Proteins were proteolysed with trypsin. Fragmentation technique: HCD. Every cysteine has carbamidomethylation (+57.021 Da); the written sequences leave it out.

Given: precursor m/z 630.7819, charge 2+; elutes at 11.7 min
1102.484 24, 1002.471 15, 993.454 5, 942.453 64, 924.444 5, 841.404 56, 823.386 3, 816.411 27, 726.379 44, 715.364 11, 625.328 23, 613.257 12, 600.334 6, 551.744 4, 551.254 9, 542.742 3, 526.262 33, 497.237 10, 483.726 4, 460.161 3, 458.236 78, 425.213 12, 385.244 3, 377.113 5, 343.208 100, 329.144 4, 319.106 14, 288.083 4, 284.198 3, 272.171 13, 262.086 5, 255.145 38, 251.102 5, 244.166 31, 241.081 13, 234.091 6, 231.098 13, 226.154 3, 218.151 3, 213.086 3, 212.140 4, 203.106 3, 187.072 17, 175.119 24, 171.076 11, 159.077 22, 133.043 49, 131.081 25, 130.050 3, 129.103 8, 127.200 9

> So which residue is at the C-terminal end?
Arginine (R).

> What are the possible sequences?
SACTDTVTSYR - 0.99

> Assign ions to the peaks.
* 131.081 = a(2)+
* 133.043 = immonium C(cam)
* 159.077 = b(2)+
* 175.119 = y(1)+
* 234.091 = internal-CT-CO
* 251.102 = internal-SY
* 262.086 = internal-CT
* 319.106 = b(3)+
* 377.113 = internal-CTD
* 425.213 = y(3)+
* 526.262 = y(4)+
* 542.742 = y(9)-H2O++
* 551.744 = y(9)++
* 625.328 = y(5)+
* 726.379 = y(6)+
* 823.386 = y(7)-H2O+
* 841.404 = y(7)+
* 924.444 = y(8)-H2O+
* 942.453 = y(8)+
* 1102.484 = y(9)+